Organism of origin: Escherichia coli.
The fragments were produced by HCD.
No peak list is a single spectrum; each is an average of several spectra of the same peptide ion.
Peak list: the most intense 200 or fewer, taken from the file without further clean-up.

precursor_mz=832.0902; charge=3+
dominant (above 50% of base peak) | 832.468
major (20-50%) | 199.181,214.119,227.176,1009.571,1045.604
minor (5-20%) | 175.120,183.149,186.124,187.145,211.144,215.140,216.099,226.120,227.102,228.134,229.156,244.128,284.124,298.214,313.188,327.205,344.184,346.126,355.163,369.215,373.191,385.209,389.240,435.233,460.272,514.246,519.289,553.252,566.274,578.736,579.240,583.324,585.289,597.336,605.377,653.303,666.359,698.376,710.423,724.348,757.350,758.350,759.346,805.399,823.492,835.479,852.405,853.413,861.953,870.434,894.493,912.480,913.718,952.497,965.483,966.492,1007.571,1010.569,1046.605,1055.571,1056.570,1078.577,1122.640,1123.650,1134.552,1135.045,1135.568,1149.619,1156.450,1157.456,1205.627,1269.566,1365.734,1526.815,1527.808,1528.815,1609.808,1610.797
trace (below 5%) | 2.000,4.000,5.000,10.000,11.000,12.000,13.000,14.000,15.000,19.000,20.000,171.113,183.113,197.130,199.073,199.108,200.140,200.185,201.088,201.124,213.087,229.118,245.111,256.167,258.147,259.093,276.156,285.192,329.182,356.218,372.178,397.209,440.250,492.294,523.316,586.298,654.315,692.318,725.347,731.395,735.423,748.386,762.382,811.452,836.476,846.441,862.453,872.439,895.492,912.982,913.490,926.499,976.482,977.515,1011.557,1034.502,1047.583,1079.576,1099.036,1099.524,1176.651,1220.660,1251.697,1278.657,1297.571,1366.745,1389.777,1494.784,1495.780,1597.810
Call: LLAEDETLDENELGEILHAIEK, probability 99%
Theoretical neutral mass: 2493.2486 Da
Protein match: Polyribonucleotide nucleotidyltransferase (pnp, P05055)
Location: 281-302
Protein's organism: Escherichia coli
Labelled peaks: {"199.181": "a2", "200.185": "a2 M+1", "227.176": "b2", "258.147": "y2-H2O", "276.156": "y2", "298.214": "b3", "344.184": "int(ETL)", "346.126": "int(DET)", "356.218": "int(EIL)", "389.240": "y3", "460.272": "y4", "597.336": "y5", "710.423": "y6", "805.399": "y14++", "861.953": "y15++", "862.453": "y15++ M+1", "912.480": "y16++", "912.982": "y16++ M+1", "913.490": "y16++ M+2", "1009.571": "y9", "1010.569": "y9 M+1", "1011.557": "y9 M+2", "1034.502": "y18++", "1099.036": "y19++", "1099.524": "y19++ M+1", "1122.640": "y10", "1123.650": "y10 M+1", "1134.552": "y20++", "1135.045": "y20++ M+1", "1251.697": "y11", "1365.734": "y12", "1366.745": "y12 M+1", "1494.784": "y13", "1495.780": "y13 M+1", "1609.808": "y14", "1610.797": "y14 M+1"}